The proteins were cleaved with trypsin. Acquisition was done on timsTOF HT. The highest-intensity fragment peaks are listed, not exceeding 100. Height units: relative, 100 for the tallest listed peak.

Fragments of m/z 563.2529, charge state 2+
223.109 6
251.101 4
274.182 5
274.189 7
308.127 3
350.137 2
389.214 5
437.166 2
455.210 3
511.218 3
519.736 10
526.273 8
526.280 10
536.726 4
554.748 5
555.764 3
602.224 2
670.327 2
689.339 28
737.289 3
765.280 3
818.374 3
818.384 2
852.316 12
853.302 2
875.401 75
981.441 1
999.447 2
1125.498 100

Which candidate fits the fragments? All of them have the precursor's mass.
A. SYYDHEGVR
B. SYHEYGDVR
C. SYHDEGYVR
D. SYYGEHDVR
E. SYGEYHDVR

Option E: SYGEYHDVR.

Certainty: almost certain, 99%
Marked peaks: 1125.50 parent, 875.40 y7, 689.34 y5, 852.32 b7, 519.74 y8++, 526.27 y4, 274.19 y2, 223.11 a2, 389.21 y3, 251.10 b2, 308.13 b3, 737.29 b6, 511.22 y8-NH3++, 818.37 y6, 437.17 b4, 350.14 int YGE